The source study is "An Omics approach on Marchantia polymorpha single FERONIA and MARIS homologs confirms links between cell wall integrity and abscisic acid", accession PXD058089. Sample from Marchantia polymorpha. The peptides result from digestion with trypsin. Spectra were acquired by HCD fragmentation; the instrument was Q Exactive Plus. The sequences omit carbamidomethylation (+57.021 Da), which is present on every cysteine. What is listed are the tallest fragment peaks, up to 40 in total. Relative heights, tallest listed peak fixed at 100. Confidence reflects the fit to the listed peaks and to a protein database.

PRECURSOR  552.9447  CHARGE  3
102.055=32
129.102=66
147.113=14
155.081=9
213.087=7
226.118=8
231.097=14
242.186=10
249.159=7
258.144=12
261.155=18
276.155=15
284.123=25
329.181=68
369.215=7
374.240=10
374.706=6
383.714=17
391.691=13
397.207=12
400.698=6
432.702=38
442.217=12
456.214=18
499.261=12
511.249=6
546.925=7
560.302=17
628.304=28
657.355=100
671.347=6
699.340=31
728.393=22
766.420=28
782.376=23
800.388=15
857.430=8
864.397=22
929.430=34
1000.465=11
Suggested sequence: LRNDEATEAPGEINK
Estimated confidence: 99%
Elemental formula: C68H113N21O27
Error: +0.5 ppm
Bond coverage: 10 of 14
Protein: NADH:flavin oxidoreductase/NADH oxidase N-terminal domain-containing protein (Mp_5g09670, A0AAF6BGP0)
Location: 29-43
Protein's organism: Marchantia polymorpha
Assigned peaks:
102.055=32 [imm(E)]
129.102=66 [y1-H2O]
147.113=14 [y1]
155.081=9 [PG internal]
213.087=7 [TE-H2O internal]
226.118=8 [APG internal]
231.097=14 [TE internal]
242.186=10 [?]
249.159=7 [?]
258.144=12 [?]
261.155=18 [y2]
276.155=15 [?]
284.123=25 [PGE internal]
329.181=68 [y6^2+]
369.215=7 [?]
374.240=10 [y3]
374.706=6 [?]
383.714=17 [?]
391.691=13 [b7-H2O^2+]
397.207=12 [PGEI internal]
400.698=6 [b7^2+]
432.702=38 [?]
442.217=12 [?]
456.214=18 [b8-H2O^2+]
499.261=12 [b4]
511.249=6 [PGEIN internal]
546.925=7 [?]
560.302=17 [y5]
628.304=28 [b5]
657.355=100 [y6]
671.347=6 [a6]
699.340=31 [b6]
728.393=22 [y7]
766.420=28 [?]
782.376=23 [b7-H2O]
800.388=15 [b7]
857.430=8 [y8]
864.397=22 [?]
929.430=34 [b8]
1000.465=11 [b9]